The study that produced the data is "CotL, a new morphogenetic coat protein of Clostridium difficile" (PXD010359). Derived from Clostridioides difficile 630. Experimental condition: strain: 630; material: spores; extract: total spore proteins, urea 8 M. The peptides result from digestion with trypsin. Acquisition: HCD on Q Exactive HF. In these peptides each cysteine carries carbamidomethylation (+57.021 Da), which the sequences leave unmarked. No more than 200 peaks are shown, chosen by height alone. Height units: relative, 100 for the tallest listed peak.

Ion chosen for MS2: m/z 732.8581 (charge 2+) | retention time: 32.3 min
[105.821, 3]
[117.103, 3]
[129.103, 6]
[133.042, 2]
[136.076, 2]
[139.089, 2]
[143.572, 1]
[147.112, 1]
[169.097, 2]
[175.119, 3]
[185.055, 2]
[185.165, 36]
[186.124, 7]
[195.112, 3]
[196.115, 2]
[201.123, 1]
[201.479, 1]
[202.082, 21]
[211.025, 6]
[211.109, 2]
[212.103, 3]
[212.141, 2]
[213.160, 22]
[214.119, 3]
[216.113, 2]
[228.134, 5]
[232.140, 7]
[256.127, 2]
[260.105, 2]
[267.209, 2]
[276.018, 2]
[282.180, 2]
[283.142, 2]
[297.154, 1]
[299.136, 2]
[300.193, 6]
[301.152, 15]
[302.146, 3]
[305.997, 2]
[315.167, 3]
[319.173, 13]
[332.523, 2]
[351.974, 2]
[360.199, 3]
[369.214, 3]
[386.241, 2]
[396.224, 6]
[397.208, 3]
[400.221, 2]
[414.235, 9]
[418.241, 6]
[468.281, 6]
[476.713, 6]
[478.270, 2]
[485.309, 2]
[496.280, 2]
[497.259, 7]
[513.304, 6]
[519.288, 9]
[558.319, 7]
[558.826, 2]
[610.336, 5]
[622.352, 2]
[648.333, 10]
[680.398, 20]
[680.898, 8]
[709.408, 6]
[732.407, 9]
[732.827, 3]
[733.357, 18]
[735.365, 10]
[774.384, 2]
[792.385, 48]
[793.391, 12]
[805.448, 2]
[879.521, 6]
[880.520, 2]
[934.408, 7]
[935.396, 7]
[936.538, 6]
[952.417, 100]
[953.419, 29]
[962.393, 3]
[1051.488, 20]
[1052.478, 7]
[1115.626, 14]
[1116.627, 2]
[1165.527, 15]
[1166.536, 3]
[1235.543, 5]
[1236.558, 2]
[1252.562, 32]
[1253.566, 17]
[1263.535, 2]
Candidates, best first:
  VLSNVCGSETVSGR: almost certain
PTMs: only the fixed ones; Formula: C58H101N19O23S; Error: -1.5 ppm; Source protein: Anaerobic ribonucleoside triphosphate reductase (nrdD, Q18CJ6); Location: 462-475; Residues the ladder does not order: V1-L2
Ions assigned: [(133.042, "imm C(cam)"), (175.119, "y1"), (185.165, "a2"), (186.124, "int NV-CO"), (201.123, "int LS"), (202.082, "int SN"), (213.160, "b2"), (214.119, "int NV"), (232.140, "y2"), (260.105, "int VC"), (282.180, "b3-H2O"), (283.142, "int SNV-H2O"), (297.154, "int LSN-H2O"), (300.193, "b3"), (301.152, "int SNV"), (302.146, "y3-NH3"), (315.167, "int LSN"), (319.173, "y3"), (386.241, "a4"), (396.224, "b4-H2O"), (397.208, "b4-NH3"), (414.235, "b4"), (418.241, "y4"), (476.713, "y9++"), (485.309, "a5"), (496.280, "b5-NH3"), (513.304, "b5"), (519.288, "y5"), (648.333, "y6"), (735.365, "y7"), (792.385, "y8"), (793.391, "y8 isotope"), (934.408, "y9-H2O"), (935.396, "y9-NH3"), (952.417, "y9"), (953.419, "y9 isotope"), (1051.488, "y10"), (1165.527, "y11"), (1166.536, "y11 isotope"), (1235.543, "y12-NH3"), (1252.562, "y12"), (1253.566, "y12 isotope")]